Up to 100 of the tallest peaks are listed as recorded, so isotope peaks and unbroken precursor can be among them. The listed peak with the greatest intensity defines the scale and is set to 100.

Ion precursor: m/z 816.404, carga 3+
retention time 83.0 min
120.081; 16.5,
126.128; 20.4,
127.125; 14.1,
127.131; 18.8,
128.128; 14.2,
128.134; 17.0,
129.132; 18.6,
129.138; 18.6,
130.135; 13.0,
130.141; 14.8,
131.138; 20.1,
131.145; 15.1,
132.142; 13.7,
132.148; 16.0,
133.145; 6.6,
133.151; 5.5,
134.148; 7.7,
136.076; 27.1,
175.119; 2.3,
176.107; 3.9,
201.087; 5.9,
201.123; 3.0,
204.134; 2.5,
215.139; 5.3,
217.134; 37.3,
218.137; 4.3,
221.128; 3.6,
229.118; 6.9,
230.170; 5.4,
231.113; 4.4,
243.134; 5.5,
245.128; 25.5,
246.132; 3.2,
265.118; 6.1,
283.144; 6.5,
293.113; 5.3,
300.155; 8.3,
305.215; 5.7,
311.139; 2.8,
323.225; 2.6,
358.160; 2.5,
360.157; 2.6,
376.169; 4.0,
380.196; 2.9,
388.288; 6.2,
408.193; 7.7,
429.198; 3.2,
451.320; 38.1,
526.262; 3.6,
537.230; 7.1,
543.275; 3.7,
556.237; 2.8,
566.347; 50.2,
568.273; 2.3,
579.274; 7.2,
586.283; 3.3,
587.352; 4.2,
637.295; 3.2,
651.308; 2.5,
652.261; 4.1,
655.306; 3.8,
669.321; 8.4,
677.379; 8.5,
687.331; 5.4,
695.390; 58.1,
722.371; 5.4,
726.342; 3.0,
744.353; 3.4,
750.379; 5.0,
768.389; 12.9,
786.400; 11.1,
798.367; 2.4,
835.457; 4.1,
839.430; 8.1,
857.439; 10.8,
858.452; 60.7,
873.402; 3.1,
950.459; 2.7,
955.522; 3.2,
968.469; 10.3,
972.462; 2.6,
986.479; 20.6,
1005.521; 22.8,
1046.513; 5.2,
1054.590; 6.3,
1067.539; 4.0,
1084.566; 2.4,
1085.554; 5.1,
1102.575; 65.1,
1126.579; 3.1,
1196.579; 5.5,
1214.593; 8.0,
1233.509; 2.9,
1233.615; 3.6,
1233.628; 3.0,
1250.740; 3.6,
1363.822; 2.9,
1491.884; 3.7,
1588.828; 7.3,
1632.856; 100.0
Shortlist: {"LEGAGSATVAEVEMPFYEDK[+304.2071]": 0.99}
PTMs: a TMTpro tag on K20
Molecular formula: C102[13C]7H168N22[15N]2O37S
Explained intensity: 78%
Cleavages seen: 15 of 19
Source protein: Microtubule-associated protein 2 (Map2, P15146)
Residues: 547-566
Protein's organism: Rattus norvegicus
Peak assignments: 1102.575 y6, 858.452 y4, 695.390 y3, 566.347 y2, 451.320 y1, 217.134 internal PF-CO, 136.076 Imm-Y, 245.128 internal PF, 1005.521 y5, 986.479 b11, 126.128 reporter ion, 131.138 reporter ion, 127.131 reporter ion, 129.138 reporter ion, 129.132 reporter ion, 128.134 reporter ion, 120.081 Imm-F, 132.148 reporter ion, 131.145 reporter ion, 130.141 reporter ion, 128.128 reporter ion, 127.125 reporter ion, 132.142 reporter ion, 130.135 reporter ion, 768.389 b9-H2O, 786.400 b9, 857.439 b10, 968.469 b11-H2O, 677.379 y3-H2O, 669.321 b8-H2O, 300.155 b3, 839.430 b10-H2O, 1214.593 b13, 408.193 internal PFY, 134.148 reporter ion, 229.118 internal EV, 133.145 reporter ion, 283.144 internal FY-CO, 265.118 internal YE-CO, 201.087 internal AE, 305.215 whole tag, 1196.579 b13-H2O, 243.134 b2, 133.151 reporter ion, 687.331 b8, 215.139 a2, 293.113 internal YE, 1085.554 b12, 218.137 internal PF-CO isotope, 652.261 internal PFYED, 1067.539 b12-H2O, 376.169 internal MPF, 543.275 y6-NH3^2, 1233.615 y7, 586.283 b7, 429.198 internal AEVE, 246.132 internal PF isotope, 201.123 internal TV, 311.139 internal FY, 360.157 internal VEM, 358.160 internal EVE, 1084.566 y6-H2O, 568.273 b7-H2O

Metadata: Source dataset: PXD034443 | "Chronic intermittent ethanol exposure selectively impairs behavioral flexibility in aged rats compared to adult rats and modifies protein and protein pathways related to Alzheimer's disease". Species: Rattus norvegicus. The sample: material: hippocampus; time: young adult (8 weeks old at start); tmt mix: ethanol gavage and water gavage rats; fraction: 10. Digestion: trypsin. Instrument = Q Exactive HF.